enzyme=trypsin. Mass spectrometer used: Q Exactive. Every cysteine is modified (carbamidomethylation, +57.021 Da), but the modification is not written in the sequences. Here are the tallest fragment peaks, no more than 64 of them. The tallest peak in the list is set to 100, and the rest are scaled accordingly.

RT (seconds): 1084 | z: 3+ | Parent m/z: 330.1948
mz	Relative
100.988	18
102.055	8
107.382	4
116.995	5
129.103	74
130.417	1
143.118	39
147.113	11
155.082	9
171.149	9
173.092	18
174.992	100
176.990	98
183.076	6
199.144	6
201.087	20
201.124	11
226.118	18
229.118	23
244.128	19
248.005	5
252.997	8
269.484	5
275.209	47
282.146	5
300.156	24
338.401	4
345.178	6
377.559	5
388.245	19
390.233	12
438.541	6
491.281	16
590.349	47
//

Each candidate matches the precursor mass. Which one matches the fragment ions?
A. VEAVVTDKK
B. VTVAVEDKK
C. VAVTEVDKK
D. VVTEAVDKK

A, peptide VEAVVTDKK.

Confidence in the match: 0.99
Peak labels: imm(E) (102.06), y1-18 (129.10), y1 (147.11), a2 (201.12), b2 (229.12), y2 (275.21), b3-18 (282.15), b3 (300.16), int. TDK (345.18), y3 (390.23), y4 (491.28), y5 (590.35)